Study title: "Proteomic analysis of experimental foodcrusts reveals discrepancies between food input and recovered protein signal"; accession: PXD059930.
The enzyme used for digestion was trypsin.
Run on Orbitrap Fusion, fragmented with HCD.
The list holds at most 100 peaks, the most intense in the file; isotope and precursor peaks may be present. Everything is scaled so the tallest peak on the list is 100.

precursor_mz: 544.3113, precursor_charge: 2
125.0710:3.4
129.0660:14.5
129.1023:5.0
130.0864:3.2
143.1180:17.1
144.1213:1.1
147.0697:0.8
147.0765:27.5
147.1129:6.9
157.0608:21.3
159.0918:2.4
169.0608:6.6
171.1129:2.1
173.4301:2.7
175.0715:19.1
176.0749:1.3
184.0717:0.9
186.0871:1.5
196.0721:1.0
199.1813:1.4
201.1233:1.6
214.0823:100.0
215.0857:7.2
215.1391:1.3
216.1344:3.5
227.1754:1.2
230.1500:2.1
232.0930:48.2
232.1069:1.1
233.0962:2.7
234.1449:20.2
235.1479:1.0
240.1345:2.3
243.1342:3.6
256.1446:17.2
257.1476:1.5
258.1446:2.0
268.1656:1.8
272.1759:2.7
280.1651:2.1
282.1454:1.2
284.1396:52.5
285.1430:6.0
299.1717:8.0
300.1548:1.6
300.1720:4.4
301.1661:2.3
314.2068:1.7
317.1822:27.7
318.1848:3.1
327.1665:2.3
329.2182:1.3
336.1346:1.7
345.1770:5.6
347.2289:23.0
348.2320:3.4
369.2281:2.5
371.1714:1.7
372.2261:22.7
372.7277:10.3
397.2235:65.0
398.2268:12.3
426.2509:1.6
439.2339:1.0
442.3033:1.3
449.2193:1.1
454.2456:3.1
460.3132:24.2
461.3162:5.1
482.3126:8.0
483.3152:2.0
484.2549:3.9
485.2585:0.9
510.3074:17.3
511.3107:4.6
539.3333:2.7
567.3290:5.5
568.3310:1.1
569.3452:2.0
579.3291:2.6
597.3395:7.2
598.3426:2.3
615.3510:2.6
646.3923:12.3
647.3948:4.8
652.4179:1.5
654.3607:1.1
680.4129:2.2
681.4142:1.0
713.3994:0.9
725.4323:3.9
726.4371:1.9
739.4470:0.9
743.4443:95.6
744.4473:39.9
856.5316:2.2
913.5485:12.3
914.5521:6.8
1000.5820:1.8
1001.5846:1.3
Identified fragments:
| m/z | ion |
|---|---|
| 147.1129 | y1 |
| 234.1449 | y2 |
| 347.2289 | y3 |
| 460.3132 | y4 |
| 646.3923 | y5 |
| 743.4443 | y6 |
| 372.2261 | y6²⁺ |
| 856.5316 | y7 |
| 913.5485 | y8 |
| 1000.5820 | y9 |
| 175.0715 | b2 |
| 232.0930 | b3 |
| 345.1770 | b4 |
| 129.1023 | y1-H2O |
| 130.0864 | y1-NH3 |
| 216.1344 | y2-H2O |
| 329.2182 | y3-H2O |
| 442.3033 | y4-H2O |
| 725.4323 | y6-H2O |
| 157.0608 | b2-H2O |
| 214.0823 | b3-H2O |
| 327.1665 | b4-H2O |
| 147.0765 | a2 |
| 317.1822 | a4 |
| 143.1180 | internal-GL-CO |
| 171.1129 | internal-GL |
| 199.1813 | internal-LL-CO |
| 201.1233 | internal-LS |
| 227.1754 | internal-LL |
| 240.1345 | internal-SGL-H2O |
| 256.1446 | internal-PW-CO |
| 258.1446 | internal-SGL |
| 268.1656 | internal-GLP |
| 272.1759 | internal-WL-CO |
| 284.1396 | internal-PW |
| 300.1720 | internal-WL |
| 314.2068 | internal-LLS |
| 397.2235 | internal-LPW |
| 454.2456 | internal-GLPW |
| 510.3074 | internal-LPWL |
| 597.3395 | internal-PWLLS |
| 159.0918 | imm W |
| 144.1213 | internal-GL-CO isotope |
| 176.0749 | b2 isotope |
| 215.0857 | b3-H2O isotope |
| 233.0962 | b3 isotope |
| 235.1479 | y2 isotope |
| 257.1476 | internal-PW-CO isotope |
| 285.1430 | internal-PW isotope |
| 318.1848 | a4 isotope |
| 348.2320 | y3 isotope |
| 372.7277 | y6²⁺ isotope |
| 398.2268 | internal-LPW isotope |
| 461.3162 | y4 isotope |
| 511.3107 | internal-LPWL isotope |
| 598.3426 | internal-PWLLS isotope |
| 647.3948 | y5 isotope |
| 726.4371 | y6-H2O isotope |
| 744.4473 | y6 isotope |
| 914.5521 | y8 isotope |
| 1001.5846 | y9 isotope |
First choice: SSGLPWLLSK
Confidence: 0.99
Mods: none; Mass error: +0.6 ppm; Explained intensity: 89%; Protein: Fumarylacetoacetase-like C-terminal domain-containing protein (BVRB_7g177710, A0A0J8B7I9); Species: Beta vulgaris; Precursor neutral mass: 1086.608 Da